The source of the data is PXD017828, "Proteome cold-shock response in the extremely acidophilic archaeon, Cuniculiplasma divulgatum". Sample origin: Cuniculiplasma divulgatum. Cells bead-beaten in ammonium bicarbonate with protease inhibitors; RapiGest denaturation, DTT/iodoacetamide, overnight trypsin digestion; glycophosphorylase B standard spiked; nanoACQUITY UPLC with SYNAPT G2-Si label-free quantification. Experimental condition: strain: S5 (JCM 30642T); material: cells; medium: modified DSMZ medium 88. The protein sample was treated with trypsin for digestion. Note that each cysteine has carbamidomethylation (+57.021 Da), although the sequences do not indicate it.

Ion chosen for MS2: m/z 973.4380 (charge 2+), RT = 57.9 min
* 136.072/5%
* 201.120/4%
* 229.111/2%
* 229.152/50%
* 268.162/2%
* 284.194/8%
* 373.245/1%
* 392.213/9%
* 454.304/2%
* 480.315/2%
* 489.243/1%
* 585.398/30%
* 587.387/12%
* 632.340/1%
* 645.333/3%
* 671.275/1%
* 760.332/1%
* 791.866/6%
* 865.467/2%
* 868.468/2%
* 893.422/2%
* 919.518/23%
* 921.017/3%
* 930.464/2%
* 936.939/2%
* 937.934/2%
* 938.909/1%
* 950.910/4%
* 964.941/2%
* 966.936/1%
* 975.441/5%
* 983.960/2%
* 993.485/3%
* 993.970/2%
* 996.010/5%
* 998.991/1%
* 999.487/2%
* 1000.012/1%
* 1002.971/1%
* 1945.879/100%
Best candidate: TDFPLSSFQTEGEDSASK, 0.60
Matched peaks:
1945.879 parent
392.213 y4
791.866 y15 2+
964.941 parent-NH3 2+